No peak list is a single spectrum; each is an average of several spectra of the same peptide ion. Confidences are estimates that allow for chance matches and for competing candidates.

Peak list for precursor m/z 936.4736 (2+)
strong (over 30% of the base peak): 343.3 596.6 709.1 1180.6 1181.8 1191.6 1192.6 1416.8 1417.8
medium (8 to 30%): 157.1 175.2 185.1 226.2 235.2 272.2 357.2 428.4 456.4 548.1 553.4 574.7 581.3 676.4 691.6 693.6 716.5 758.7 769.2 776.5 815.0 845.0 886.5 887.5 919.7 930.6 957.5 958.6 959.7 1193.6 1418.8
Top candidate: AIGDVPQPHAAVYYSQR - 99%
PTMs: none | Calculated mass: 1870.9326 Da | Stretches of unproven order: A1-I2, G3-D4, P6-Q7, A11-V12, Y13-Q16
Labelled peaks:
175.2: y1
716.5: y5
886.5: y7
957.5: y8
548.1: y9^2+
1191.6: y10
596.6: y10^2+
1416.8: y12
709.1: y12^2+
758.7: y13^2+
185.1: b2
357.2: b4
456.4: b5
428.4: a5
157.1: a2 or y1-18
553.4: b6 or y4
887.5: y7 iso1
1192.6: y10 iso1
1417.8: y12 iso1

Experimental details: The sample was prepared from Zea mays. Peptide fragmentation: HCD. The fragment scans are low resolution (about ±0.5 m/z).